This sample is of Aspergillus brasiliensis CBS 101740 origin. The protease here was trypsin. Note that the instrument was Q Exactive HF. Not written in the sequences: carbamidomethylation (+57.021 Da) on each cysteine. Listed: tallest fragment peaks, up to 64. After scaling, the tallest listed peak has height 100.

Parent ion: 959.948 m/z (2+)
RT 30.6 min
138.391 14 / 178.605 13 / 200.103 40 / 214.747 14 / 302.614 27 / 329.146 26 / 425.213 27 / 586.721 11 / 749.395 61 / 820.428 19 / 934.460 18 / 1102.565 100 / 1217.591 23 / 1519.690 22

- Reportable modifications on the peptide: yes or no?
  No, nothing to report.

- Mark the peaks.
  425.21 y(3), 749.40 y(6), 820.43 y(7), 1102.57 y(10), 1217.59 y(11), 200.10 b(2), 329.15 b(3)

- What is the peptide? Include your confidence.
  1. AQEASSQDPANAPNIYSR | 99%

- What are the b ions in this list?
  b2 and b3.

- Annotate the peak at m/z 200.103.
  The peak at m/z 200.103 belongs to b(2), i.e. the first 2 residues (AQ), charge 1+.

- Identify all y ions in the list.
  y3, y6, y7, y10 and y11.

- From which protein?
  Uncharacterized protein (ASPBRDRAFT_119451, A0A1L9USW0), residues 683 to 700.